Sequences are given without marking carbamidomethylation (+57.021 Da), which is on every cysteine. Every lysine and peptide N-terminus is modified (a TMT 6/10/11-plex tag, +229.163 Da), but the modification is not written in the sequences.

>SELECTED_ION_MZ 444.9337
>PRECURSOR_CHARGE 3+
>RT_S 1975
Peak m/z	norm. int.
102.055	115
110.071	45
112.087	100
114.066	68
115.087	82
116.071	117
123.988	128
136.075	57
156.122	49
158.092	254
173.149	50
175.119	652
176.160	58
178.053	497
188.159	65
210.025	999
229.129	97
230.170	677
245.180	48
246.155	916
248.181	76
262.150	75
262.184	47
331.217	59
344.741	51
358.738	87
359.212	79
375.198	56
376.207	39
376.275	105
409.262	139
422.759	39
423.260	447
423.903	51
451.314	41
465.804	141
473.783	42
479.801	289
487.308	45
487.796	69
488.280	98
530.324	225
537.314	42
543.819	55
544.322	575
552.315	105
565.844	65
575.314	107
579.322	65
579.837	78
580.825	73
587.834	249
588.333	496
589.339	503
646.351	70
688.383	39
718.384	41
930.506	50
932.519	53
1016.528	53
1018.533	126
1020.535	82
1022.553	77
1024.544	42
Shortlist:
* EKELEAR (0.99)
PTMs: only the fixed ones
Elemental formula: C52[13C]8H103N13[15N]2O18
Precursor mass error: -1.6 ppm
Bond coverage: 6 of 6
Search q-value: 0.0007
From protein: Flotillin-1 (Flot1, O08917)
Location: 276-282
Taxon: Mus musculus
Stretches of unproven order: none
Fragment assignments:
immonium E	102.055
immonium R-NH3	112.087
y1-NH3	158.092
y1	175.119
y2-NH3	229.129
tag ion	230.170
y2	246.155
a1	331.217
b2++	358.738
b1	359.212
y3	375.198
b3++	423.260
b4++	479.801
y6++	487.796
y4	488.280
b5++	544.322
b6++	579.837

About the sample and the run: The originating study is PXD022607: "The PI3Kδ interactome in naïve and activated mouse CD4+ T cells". The sample was obtained from Mus musculus. Sample details: material: CD4+ T cell blasts; extract: streptavidin affinity purification; mixed: p110δ-AviTag vs control pull-down, unstimulated vs TCR-stimulated. The sample was digested using trypsin. Fragmentation was carried out by HCD, with Q Exactive Plus as the instrument.